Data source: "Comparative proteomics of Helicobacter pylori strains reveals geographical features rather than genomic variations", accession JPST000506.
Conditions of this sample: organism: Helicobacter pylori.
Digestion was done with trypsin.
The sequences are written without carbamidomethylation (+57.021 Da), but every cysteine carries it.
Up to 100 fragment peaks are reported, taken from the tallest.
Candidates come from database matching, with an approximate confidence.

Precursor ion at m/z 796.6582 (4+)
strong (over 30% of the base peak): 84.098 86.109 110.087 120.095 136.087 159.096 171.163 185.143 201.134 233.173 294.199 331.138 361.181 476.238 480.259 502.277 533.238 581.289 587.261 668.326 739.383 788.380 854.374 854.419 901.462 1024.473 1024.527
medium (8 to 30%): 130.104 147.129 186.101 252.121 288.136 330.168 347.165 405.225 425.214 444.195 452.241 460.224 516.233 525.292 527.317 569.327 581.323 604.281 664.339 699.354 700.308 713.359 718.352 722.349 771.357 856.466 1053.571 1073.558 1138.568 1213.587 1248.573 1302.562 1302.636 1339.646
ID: AIGPYSQAIATNDLVFVSGQLGIDATTGEFK, 0.60
Observed mass: 3182.604 Da
What each peak is: y4 (480.259); y5 +T (581.289); b5 (502.277); b8 +SQA (788.380); b9 +I (901.462); b11 +AT (1073.558); b13 +ND (1302.636); y3-18 (405.225); y6-18 (664.339); b7-18 (699.354); b7-17 (700.308); b8-17 (771.357)